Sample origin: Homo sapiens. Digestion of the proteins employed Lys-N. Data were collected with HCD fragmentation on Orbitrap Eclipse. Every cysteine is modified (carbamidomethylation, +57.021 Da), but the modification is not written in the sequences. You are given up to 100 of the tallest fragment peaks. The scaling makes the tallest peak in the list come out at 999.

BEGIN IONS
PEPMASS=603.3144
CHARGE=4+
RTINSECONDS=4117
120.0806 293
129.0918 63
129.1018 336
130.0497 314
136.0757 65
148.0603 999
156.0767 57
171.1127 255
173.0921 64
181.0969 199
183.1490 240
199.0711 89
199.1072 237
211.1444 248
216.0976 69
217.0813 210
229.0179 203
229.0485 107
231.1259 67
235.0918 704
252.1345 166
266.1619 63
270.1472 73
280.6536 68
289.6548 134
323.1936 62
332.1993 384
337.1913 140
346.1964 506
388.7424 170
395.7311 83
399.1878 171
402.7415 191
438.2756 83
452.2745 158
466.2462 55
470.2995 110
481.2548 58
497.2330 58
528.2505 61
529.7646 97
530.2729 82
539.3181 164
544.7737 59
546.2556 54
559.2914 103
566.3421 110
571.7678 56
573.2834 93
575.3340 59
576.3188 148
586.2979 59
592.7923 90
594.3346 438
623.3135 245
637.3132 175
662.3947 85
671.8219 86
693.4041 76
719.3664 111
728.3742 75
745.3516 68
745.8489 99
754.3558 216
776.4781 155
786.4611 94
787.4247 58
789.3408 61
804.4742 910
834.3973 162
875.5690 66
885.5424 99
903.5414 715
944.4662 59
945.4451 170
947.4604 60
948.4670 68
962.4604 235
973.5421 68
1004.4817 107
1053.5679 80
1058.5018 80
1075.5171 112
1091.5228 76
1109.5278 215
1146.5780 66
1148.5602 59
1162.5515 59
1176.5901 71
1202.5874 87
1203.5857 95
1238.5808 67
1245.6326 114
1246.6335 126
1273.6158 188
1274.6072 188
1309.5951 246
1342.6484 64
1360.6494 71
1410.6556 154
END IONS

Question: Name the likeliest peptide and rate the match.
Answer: KHGGTIPIVPTAEFQDRISGASE
ID confidence: 0.99

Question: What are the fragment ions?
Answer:
- immonium F, 120.08
- y1-H2O, 130.05
- y1, 148.06
- int(PT-CO), 171.11
- int(TA), 173.09
- int(PT-H2O), 181.10
- int(IP-CO), 183.15
- int(PT), 199.11
- int(IP), 211.14
- int(GGT), 216.10
- y2-H2O, 217.08
- y2, 235.09
- int(PTA-H2O), 252.13
- b2, 266.16
- int(PTA), 270.15
- b7-H2O^2+, 337.19
- b7^2+, 346.20
- int(PTAE), 399.19
- b8^2+, 402.74
- b9^2+, 452.27
- b5, 481.25
- y10-H2O^2+, 546.26
- a6, 566.34
- b6-H2O, 576.32
- b6, 594.33
- y7, 719.37
- y14-H2O^2+, 745.35
- y14-NH3^2+, 745.85
- y14^2+, 754.36
- a8, 776.48
- b8-H2O, 786.46
- b8, 804.47
- y8, 834.40
- b9-H2O, 885.54
- b9, 903.54
- y9-NH3, 945.45
- y9, 962.46
- y10-H2O, 1091.52
- y10, 1109.53
- y11, 1238.58
- y12, 1309.60
- y13, 1410.66